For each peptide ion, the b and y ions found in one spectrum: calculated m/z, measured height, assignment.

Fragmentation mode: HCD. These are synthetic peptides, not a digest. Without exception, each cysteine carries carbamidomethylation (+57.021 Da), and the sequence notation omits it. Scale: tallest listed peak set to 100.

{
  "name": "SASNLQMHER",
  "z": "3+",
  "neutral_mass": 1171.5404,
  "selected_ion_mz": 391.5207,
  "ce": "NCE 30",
  "mz": [159.076, 175.119, 221.114, 246.108, 286.634, 304.162, 350.663, 407.205, 441.220, 464.227, 499.722, 507.743, 543.261, 572.261, 700.320, 813.404, 927.447],
  "rel": [52.0, 38.0, 6.0, 1.0, 3.0, 28.0, 5.0, 23.0, 56.0, 11.0, 6.0, 25.0, 7.0, 100.0, 85.0, 43.0, 3.0],
  "assignment": ["b2", "y1", "y3^2+", "b3", "y4^2+", "y2", "y5^2+", "y6^2+", "y3", "y7^2+", "b9^2+", "y8^2+", "y9^2+", "y4", "y5", "y6", "y7"]
}

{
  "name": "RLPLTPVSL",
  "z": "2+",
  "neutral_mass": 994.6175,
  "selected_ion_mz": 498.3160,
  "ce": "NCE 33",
  "mz": [132.102, 219.134, 270.192, 291.192, 339.719, 415.255, 480.329, 581.377, 678.430, 777.498, 864.530],
  "rel": [26.0, 69.0, 4.0, 4.0, 5.0, 18.0, 12.0, 100.0, 3.0, 74.0, 15.0],
  "assignment": ["y1", "y2", "b2", "b5^2+", "b6^2+", "y4", "b4", "b5", "b6", "b7", "b8"]
}

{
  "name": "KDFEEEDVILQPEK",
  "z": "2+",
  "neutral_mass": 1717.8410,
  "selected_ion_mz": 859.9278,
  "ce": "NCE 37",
  "mz": [147.113, 244.129, 276.155, 373.208, 391.198, 501.267, 520.240, 614.351, 649.283, 778.325, 893.352, 992.421, 1105.505],
  "rel": [25.0, 11.0, 19.0, 100.0, 6.0, 5.0, 5.0, 5.0, 5.0, 6.0, 19.0, 23.0, 19.0],
  "assignment": ["y1", "b2", "y2", "y3", "b3", "y4", "b4", "y5", "b5", "b6", "b7", "b8", "b9"]
}

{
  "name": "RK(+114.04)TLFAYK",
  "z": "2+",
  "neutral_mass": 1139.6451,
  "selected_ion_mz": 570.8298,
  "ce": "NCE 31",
  "mz": [147.113, 310.176, 380.727, 381.213, 399.246, 416.245, 497.777, 500.294, 528.282, 613.378, 641.366, 742.413, 760.446, 831.484, 994.547],
  "rel": [47.0, 47.0, 7.0, 14.0, 1.0, 11.0, 3.0, 2.0, 5.0, 12.0, 1.0, 1.0, 31.0, 100.0, 54.0],
  "assignment": ["y1", "y2", "b5^2+", "y3", "b2", "b6^2+", "b7^2+", "b3", "y4", "b4", "y5", "y6", "b5", "b6", "b7"]
}

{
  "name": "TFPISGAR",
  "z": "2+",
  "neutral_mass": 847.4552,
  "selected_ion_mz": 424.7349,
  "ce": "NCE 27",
  "mz": [175.119, 249.123, 300.677, 303.178, 374.211, 390.210, 503.294, 600.346],
  "rel": [2.0, 13.0, 100.0, 3.0, 2.0, 45.0, 15.0, 99.0],
  "assignment": ["y1", "b2", "y6^2+", "y3", "y7^2+", "y4", "y5", "y6"]
}

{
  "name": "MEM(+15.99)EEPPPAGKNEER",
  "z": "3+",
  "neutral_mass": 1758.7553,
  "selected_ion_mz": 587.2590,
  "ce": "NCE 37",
  "mz": [175.119, 261.090, 304.162, 366.685, 402.204, 408.126, 433.204, 450.730, 499.257, 537.168, 547.247, 547.783, 666.211, 675.342, 676.826, 732.363, 750.343, 763.264, 803.401, 900.453, 997.506, 1094.559, 1223.601],
  "rel": [13.0, 19.0, 17.0, 3.0, 4.0, 9.0, 3.0, 37.0, 100.0, 5.0, 17.0, 93.0, 9.0, 4.0, 2.0, 23.0, 2.0, 4.0, 24.0, 74.0, 41.0, 33.0, 1.0],
  "assignment": ["y1", "b2", "y2", "y6^2+", "y7^2+", "b3", "y3", "y8^2+", "y9^2+", "b4", "y4", "y10^2+", "b5", "y5", "y12^2+", "y6", "y13^2+", "b6", "y7", "y8", "y9", "y10", "y11"]
}

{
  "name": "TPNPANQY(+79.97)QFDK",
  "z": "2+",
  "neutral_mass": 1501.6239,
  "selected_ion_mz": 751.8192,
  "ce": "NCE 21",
  "mz": [147.113, 199.108, 262.140, 313.151, 409.208, 481.241, 595.283, 595.748, 652.769, 701.295, 723.342, 780.296, 908.355, 1022.398, 1094.430, 1190.488, 1304.531, 1356.526],
  "rel": [5.0, 16.0, 2.0, 13.0, 3.0, 4.0, 4.0, 22.0, 100.0, 24.0, 3.0, 3.0, 3.0, 12.0, 3.0, 46.0, 4.0, 5.0],
  "assignment": ["y1", "b2", "y2", "b3", "y3", "b5", "b6", "y9^2+", "y10^2+", "y11^2+", "b7", "y5", "y6", "y7", "b9", "y9", "y10", "b11"]
}

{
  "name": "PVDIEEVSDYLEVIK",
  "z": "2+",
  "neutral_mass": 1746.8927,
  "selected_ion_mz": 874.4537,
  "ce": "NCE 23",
  "mz": [147.113, 197.128, 260.197, 312.155, 359.265, 425.239, 488.308, 554.282, 683.325, 782.393, 879.482, 966.514, 1065.583, 1194.625, 1323.668, 1551.779],
  "rel": [20.0, 40.0, 60.0, 60.0, 40.0, 60.0, 20.0, 40.0, 60.0, 80.0, 20.0, 100.0, 40.0, 40.0, 60.0, 40.0],
  "assignment": ["y1", "b2", "y2", "b3", "y3", "b4", "y4", "b5", "b6", "b7", "y7", "y8", "y9", "y10", "y11", "y13"]
}

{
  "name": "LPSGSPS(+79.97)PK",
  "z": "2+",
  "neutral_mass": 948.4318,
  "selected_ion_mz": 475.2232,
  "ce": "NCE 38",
  "mz": [147.113, 211.144, 244.166, 298.176, 411.164, 418.681, 508.217, 595.249, 652.270, 739.302, 836.355],
  "rel": [33.0, 22.0, 100.0, 6.0, 5.0, 42.0, 22.0, 7.0, 26.0, 83.0, 18.0],
  "assignment": ["y1", "b2", "y2", "b3", "y3", "y8^2+", "y4", "y5", "y6", "y7", "y8"]
}

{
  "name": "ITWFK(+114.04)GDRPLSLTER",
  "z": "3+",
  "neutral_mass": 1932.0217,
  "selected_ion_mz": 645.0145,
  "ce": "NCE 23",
  "mz": [175.119, 215.139, 401.218, 408.235, 486.285, 543.799, 548.287, 559.791, 572.309, 605.325, 608.317, 664.859, 693.378, 708.375, 766.913, 790.425, 815.462, 859.952, 879.962, 910.476, 962.473],
  "rel": [3.0, 21.0, 3.0, 3.0, 5.0, 3.0, 2.0, 5.0, 26.0, 5.0, 4.0, 2.0, 27.0, 2.0, 47.0, 7.0, 7.0, 100.0, 2.0, 38.0, 2.0],
  "assignment": ["y1", "b2", "b3", "y7^2+", "y8^2+", "y9^2+", "b4", "b8^2+", "y10^2+", "y5", "b9^2+", "b10^2+", "y11^2+", "b11^2+", "y12^2+", "b5", "y7", "y13^2+", "b14^2+", "y14^2+", "b7"]
}

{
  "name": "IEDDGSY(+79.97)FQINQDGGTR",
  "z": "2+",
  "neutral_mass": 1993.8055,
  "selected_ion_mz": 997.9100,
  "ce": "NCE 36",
  "mz": [175.119, 243.134, 390.210, 505.237, 633.295, 747.338, 860.422, 988.481, 1135.549, 1378.579, 1465.611],
  "rel": [19.0, 21.0, 100.0, 32.0, 23.0, 90.0, 63.0, 46.0, 59.0, 8.0, 6.0],
  "assignment": ["y1", "b2", "y4", "y5", "y6", "y7", "y8", "y9", "y10", "y11", "y12"]
}

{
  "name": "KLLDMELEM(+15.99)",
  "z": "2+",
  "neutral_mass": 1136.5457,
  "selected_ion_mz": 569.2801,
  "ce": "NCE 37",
  "mz": [166.053, 242.186, 295.096, 355.270, 408.180, 470.297, 601.338, 730.380, 843.464, 972.507],
  "rel": [100.0, 4.0, 10.0, 13.0, 3.0, 11.0, 6.0, 14.0, 7.0, 3.0],
  "assignment": ["y1", "b2", "y2", "b3", "y3", "b4", "b5", "b6", "b7", "b8"]
}